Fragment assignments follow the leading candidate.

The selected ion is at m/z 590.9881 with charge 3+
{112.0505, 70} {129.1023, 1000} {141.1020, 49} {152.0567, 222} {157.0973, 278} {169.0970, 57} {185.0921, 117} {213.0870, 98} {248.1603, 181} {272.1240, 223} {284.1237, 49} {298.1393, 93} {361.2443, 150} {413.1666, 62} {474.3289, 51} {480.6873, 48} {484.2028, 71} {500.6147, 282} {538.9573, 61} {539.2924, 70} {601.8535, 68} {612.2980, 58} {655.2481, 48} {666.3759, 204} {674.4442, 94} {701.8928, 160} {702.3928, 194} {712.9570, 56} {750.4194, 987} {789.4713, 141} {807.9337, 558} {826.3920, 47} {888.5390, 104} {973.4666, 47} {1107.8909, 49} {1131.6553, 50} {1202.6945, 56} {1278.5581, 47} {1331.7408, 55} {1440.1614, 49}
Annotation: a_2 = 129.1023, internal-PA-CO = 141.1020, b_2 = 157.0973, internal-PA = 169.0970, internal-DP-CO = 185.0921, internal-DP = 213.0870, y_2 = 248.1603, b_3 = 272.1240, internal-DPA = 284.1237, internal-PAE = 298.1393, y_3 = 361.2443, internal-DPAE = 413.1666, y_4 = 474.3289, internal-PAEAD = 484.2028, y_14^3+ = 500.6147, y_15^3+ = 538.9573, y_15^3+ M+1 = 539.2924, y_11^2+ = 601.8535, internal-PAEADK = 612.2980, y_12^2+ = 666.3759, y_6 = 674.4442, y_13^2+ = 701.8928, y_13^2+ M+1 = 702.3928, y_14^2+ = 750.4194, y_7 = 789.4713, y_15^2+ = 807.9337, y_8 = 888.5390, y_10 = 1131.6553, y_11 = 1202.6945, y_12 = 1331.7408
What it could be:
* GVDPAEADKVDSLILTK [99%]
Molecular formula: C77H131N19O28 | Bonds covered: 12 of 16 | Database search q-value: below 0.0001 | Source protein: Peptidase M16C associated domain-containing protein (CHLRE_01g020918v5, A0A2K3E651) | Position in protein: 450-466 | Taxon: Chlamydomonas reinhardtii | Observed mass: 1769.942 Da | Stretches of unproven order: G1-V2, D8-K9, S12-L13, T16-K17

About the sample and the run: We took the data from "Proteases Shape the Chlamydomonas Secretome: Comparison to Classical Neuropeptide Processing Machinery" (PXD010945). Organism of origin: Chlamydomonas reinhardtii. The sample: material: soluble secretome of mating gametes; extract: SDS-PAGE gel slice, tryptic digest. Digest: trypsin. Tandem mass spectra were obtained on Orbitrap Fusion.